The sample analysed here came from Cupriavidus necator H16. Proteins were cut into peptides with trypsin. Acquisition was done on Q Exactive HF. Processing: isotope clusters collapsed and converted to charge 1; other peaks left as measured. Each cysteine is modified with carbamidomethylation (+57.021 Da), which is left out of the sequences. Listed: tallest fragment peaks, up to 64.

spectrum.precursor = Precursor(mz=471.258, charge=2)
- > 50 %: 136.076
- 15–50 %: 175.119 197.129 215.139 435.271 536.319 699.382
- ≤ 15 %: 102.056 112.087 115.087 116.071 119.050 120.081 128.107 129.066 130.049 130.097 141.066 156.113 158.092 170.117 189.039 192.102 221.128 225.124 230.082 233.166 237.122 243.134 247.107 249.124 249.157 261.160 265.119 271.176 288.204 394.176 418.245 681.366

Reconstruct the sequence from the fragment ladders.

The precursor appears at m/z 471.258 with charge 2+; its neutral mass is 940.501 Da.

y fragments, read from the C-terminus, starting with one water and one proton (19.018):
y1 175.119: +156.101 = R
y2 288.204: +113.085 = L/I
y3 435.271: +147.067 = F
y4 536.319: +101.048 = T
y5 699.382: +163.063 = Y
Beyond the last y ion, up to the whole peptide (MH+): 242.13 = a mass that would fit E + L/I, or K + N

So far the sequence reads (242.13 Da)YTFLR, with masses in place of the unread parts. L stands for leucine or isoleucine, which have the same mass.

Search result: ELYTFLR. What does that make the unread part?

The gap of 242.13 is EL, calculated 242.127.
Calculated mass 940.502 Da; observed 940.501 Da.

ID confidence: 99%
Peak annotations: 136.076 -> imm Y, 215.139 -> a2, 536.319 -> y4, 699.382 -> y5, 175.119 -> y1, 435.271 -> y3, 288.204 -> y2, 120.081 -> imm F, 102.056 -> a1, 271.176 -> y2-NH3, 243.134 -> b2, 237.122 -> internal YT-CO, 265.119 -> internal YT, 225.124 -> b2-H2O, 158.092 -> y1-NH3, 249.124 -> internal TF, 247.107 -> internal YT-H2O, 681.366 -> y5-H2O, 261.160 -> internal FL, 418.245 -> y3-NH3, 233.166 -> internal FL-CO, 221.128 -> internal TF-CO, 112.087 -> imm R-NH3